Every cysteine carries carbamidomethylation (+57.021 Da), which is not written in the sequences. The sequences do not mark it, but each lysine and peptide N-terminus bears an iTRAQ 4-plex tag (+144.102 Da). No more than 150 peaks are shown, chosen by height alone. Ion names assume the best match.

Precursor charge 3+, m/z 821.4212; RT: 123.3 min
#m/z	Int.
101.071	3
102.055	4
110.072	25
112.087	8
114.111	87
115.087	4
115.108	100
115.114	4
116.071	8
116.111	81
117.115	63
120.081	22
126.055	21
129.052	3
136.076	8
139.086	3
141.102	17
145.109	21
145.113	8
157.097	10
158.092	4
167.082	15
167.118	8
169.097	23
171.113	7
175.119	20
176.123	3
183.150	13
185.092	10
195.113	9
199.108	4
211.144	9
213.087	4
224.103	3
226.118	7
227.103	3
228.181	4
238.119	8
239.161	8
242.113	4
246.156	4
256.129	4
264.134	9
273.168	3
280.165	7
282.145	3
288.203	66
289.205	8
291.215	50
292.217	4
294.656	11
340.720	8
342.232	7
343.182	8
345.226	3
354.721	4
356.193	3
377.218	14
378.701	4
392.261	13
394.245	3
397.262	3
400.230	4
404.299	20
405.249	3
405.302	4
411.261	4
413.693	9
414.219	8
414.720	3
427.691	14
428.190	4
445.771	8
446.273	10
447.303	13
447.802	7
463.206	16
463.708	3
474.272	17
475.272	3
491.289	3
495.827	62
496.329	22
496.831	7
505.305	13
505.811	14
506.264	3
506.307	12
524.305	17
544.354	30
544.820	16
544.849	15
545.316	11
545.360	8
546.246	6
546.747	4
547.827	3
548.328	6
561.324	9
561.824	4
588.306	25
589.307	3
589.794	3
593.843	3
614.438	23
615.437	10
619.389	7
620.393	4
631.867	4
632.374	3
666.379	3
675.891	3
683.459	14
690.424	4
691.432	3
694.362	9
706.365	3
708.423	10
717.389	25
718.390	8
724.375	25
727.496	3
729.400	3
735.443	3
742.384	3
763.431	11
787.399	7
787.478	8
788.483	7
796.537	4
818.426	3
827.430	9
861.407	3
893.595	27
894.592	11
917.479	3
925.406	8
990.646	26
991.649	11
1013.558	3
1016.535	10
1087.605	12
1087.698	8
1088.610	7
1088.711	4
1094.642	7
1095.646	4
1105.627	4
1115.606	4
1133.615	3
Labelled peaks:
  291.215 y1 +K
  404.299 y2 +I
  614.438 y4 +PI
  544.820 y8++
  427.691 b6++
  925.406 b7 +A
  463.206 b7++
  683.459 y5-H3PO4
  763.431 y5-H2O
  342.232 y5-H3PO4++
  796.537 y6-H3PO4
  893.595 y7-H3PO4
  447.303 y7-H3PO4++
  990.646 y8-H3PO4
  495.827 y8-H3PO4++
  1087.698 y9-H3PO4
  544.354 y9-H3PO4++
  588.306 b4-H3PO4
  294.656 b4-H3PO4++
  343.182 b5-H3PO4++
  378.701 b6-H3PO4++
  827.430 b7-H3PO4
  861.407 b7-CH4SO
  414.219 b7-H3PO4++
  506.264 b9-H3PO4++
  546.246 b9-H2O++
  491.289 a3
  238.119 internal APS-H2O
  256.129 internal APS
  264.134 internal PSP-H2O
  282.145 internal PSP
  405.249 internal PPPI
  112.087 immonium R-NH3
  145.109 cleaved tag
  114.111 tag reporter
  115.108 tag reporter
  115.114 tag reporter
  116.111 tag reporter
  117.115 tag reporter
  292.217 y1 M+1
  405.302 y2 M+1
  414.720 b7-H3PO4++ M+1
  428.190 b6++ M+1
  447.802 y7-H3PO4++ M+1
  463.708 b7++ M+1
  496.329 y8-H3PO4++ M+1
  496.831 y8-H3PO4++ M+2
  546.747 b9-H2O++ M+1
  589.307 b4-H3PO4 M+1
  615.437 y4 M+1
  894.592 y7-H3PO4 M+1
  991.649 y8-H3PO4 M+1
  1088.711 y9-H3PO4 M+1
Rank 1: RM[+15.9949]AS[+79.9663]PAAPSPAPPPIS[+79.9663]PIIK (99%)
PTMs: oxidation on M2, phosphorylation on S4 and phosphorylation on S16
Precursor mass error: -1.3 ppm
Cleavages seen: 6 of 19
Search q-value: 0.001
Protein: Cdc42 effector protein 1 (Cdc42ep1, Q91W92)
Protein positions: 98-117
Order not fixed by the main ion series: R1-A6, P8-P12, P13-S16, P17-I18

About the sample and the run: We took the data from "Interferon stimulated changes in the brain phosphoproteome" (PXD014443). The biological material was derived from Mus musculus. Sample conditions: material: primary astrocytes; extract: singly phosphorylated peptides; fraction: 2. Protein digestion was performed with trypsin. Acquisition instrument: Q Exactive.